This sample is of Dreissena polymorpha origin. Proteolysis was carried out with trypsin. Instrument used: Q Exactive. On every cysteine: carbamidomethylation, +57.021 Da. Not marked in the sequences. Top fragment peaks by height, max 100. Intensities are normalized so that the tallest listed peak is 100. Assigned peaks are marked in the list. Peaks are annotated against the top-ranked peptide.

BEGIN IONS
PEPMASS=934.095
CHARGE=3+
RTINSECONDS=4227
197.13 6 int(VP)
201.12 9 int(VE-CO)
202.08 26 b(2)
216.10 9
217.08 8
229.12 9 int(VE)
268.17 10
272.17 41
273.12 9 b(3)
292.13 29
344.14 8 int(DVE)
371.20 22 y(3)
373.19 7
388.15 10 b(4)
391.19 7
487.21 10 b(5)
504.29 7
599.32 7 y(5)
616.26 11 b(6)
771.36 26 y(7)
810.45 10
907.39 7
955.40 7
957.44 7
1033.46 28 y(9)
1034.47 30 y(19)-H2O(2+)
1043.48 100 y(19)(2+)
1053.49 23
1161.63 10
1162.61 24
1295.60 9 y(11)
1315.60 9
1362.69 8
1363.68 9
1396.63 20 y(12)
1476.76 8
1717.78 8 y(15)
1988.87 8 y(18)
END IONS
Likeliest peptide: SNADVEVPPSSSSFTYVFDGDVEHSK (prob. 99%)
Mods: none; Theoretical neutral mass: 2799.2511 Da; Intensity explained: 60%; Cleavages seen: 14 of 25; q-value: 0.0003; Taxon: Dreissena polymorpha